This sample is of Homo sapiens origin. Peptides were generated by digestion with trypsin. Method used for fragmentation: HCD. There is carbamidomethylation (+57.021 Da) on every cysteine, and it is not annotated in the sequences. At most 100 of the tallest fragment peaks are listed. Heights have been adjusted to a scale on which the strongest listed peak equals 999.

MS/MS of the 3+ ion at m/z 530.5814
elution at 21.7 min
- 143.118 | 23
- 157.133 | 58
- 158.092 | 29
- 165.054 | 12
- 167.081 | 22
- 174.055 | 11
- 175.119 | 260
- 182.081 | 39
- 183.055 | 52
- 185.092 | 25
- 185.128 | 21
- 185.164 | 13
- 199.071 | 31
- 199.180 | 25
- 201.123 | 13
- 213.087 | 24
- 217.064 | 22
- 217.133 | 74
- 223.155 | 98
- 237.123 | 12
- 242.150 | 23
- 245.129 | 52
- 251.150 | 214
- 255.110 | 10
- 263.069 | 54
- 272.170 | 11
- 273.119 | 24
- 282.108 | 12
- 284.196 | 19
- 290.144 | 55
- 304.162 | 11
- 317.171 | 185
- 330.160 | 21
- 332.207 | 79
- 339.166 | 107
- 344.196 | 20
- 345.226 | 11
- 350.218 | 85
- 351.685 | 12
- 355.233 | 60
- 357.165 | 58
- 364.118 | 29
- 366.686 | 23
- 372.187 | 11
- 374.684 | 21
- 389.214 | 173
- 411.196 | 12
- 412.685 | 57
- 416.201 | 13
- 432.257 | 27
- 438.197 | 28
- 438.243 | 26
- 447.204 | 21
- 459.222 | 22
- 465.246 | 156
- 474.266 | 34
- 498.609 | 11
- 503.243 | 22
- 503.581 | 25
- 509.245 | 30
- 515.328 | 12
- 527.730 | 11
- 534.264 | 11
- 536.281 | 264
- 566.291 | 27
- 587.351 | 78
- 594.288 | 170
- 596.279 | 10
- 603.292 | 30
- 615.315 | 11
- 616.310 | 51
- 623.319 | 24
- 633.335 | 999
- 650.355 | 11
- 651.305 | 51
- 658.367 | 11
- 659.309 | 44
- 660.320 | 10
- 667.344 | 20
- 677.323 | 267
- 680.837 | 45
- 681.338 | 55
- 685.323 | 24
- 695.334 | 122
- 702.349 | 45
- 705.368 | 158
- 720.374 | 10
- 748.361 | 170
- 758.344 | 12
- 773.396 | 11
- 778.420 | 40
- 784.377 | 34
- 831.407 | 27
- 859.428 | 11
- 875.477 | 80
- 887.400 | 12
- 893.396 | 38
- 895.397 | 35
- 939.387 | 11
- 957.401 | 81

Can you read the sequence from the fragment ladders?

Precursor neutral mass is 1588.722 Da (m/z 530.5814, charge state 3+).

Here is the y series, read from the C-terminus and starting from water plus a proton (19.018):
y1 175.119: +156.101 = R
y2 290.144: +115.025 = D
y3 389.214: +99.070 = V
y4 536.281: +147.067 = F
y5 633.335: +97.054 = P
y6 748.361: +115.026 = D
y7 895.397: +147.036 = M(+15.99)
MH+ minus the last y ion: 694.33 = unidentified residues

b series, N-terminal residue first, counted from a proton (1.007):
b2 251.150: +250.143 = possibly H + L/I (order not shown)
b3 350.218: +99.068 = V
b4 465.246: +115.028 = D
b5 594.288: +129.042 = E
b6 695.334: +101.046 = T
b8 957.401: +262.067 = possibly D + M(+15.99), or M + M (order not shown)

From these steps alone: {250.143}VDETM(+15.99)DPFVDR.

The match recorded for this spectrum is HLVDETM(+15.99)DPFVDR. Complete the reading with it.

HL weighs 250.143, for the gap of 250.143.
The whole peptide comes to 1588.719 Da, against 1588.722 measured.

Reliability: confident, 99%
Labelled peaks: {"y1-NH3": 158.092, "y1": 175.119, "int DP-CO": 185.092, "int DP": 213.087, "int PF-CO": 217.133, "a2": 223.155, "int PF": 245.129, "b2": 251.150, "int M(+15.99)D": 263.069, "y2-NH3": 273.119, "y2": 290.144, "y5++": 317.171, "b3-H2O": 332.207, "b6-H2O++": 339.166, "int PFV": 344.196, "b3": 350.218, "int TM(+15.99)D": 364.118, "y3-NH3": 372.187, "y6++": 374.684, "y3": 389.214, "b7-H2O++": 412.685, "int DPFV": 459.222, "b4": 465.246, "parent-CH4SO+++": 509.245, "b9++": 527.730, "y4": 536.281, "a5": 566.291, "b5": 594.288, "y5-NH3": 616.310, "y5": 633.335, "a6": 667.344, "b6-H2O": 677.323, "b6": 695.334, "y6": 748.361, "b8-CH4SO": 893.396, "y7": 895.397, "b8-H2O": 939.387, "b8": 957.401}